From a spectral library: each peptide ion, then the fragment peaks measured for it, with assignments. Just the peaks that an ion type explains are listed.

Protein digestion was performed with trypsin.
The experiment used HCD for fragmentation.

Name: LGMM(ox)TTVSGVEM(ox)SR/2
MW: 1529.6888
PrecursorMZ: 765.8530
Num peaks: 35
143.12 8 a2
171.11 7 b2
175.12 11 y1
262.15 8 y2
268.13 6 int. GVE-H2O
286.14 3 int. GVE
302.15 28 b3
336.10 10 int. GMM(ox)
345.19 5 y3-CH4SO
385.19 6 b4-CH4SO
409.19 12 y3
449.19 17 b4
474.23 7 y4-CH4SO
486.24 5 b5-CH4SO
532.23 9 b5-H2O
538.23 20 y4
550.24 6 b5
606.27 5 y11-H2O^2
630.32 17 y6-CH4SO
633.27 6 b6-H2O
637.29 3 y5
676.30 4 y6-H2O
694.32 42 y6
717.35 51 y7-CH4SO
732.34 4 b7-H2O
733.85 4 p-CH4SO^2
781.35 100 y7
816.42 30 y8-CH4SO
880.42 49 y8
917.47 30 y9-CH4SO
981.47 45 y9
1018.52 32 y10-CH4SO
1064.51 8 y10-H2O
1082.51 41 y10
1165.55 9 y11-CH4SO
Estimated probability: 99%

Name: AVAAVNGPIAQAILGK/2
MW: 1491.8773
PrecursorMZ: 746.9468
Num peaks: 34
129.10 22 y1-H2O
130.09 9 y1-NH3
143.08 8 int. AA
143.12 37 a2
147.11 19 y1
155.08 4 int. GP
171.11 50 b2
172.07 4 int. NG
186.12 8 y2-H2O
200.10 5 int. AQ
204.13 37 y2
214.12 8 int. VN
242.15 100 b3
268.17 5 int. GPI
271.14 4 int. VNG
285.19 19 a4
313.19 85 b4
317.22 16 y3
341.22 4 int. VAAV
410.24 5 int. PIAQ
412.26 11 b5
430.30 8 y4
455.79 5 y9^2
481.28 8 int. PIAQA
501.34 11 y5
594.36 7 int. PIAQAI
629.40 10 y6
700.44 17 y7
910.57 25 y9
967.59 35 y10
1064.60 9 y11-NH3
1081.63 43 y11
1180.71 15 y12
1322.76 5 y14
Estimated probability: 99%

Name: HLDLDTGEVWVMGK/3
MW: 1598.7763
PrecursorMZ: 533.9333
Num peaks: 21
129.10 100 y1-H2O
130.09 35 y1-NH3
147.11 53 y1
159.09 64 imm. W
186.12 10 y2-H2O
204.13 44 y2
223.16 23 a2
240.13 7 b4^2
251.15 38 b2
302.15 29 y5-NH3^2
335.17 69 y3
348.17 25 b6^2
366.18 29 b3
434.24 44 y4
451.27 8 a4
479.26 42 b4
620.32 60 y5
719.39 29 y6
752.37 9 b7
863.40 7 b8-H2O
881.40 37 b8
Estimated probability: 99%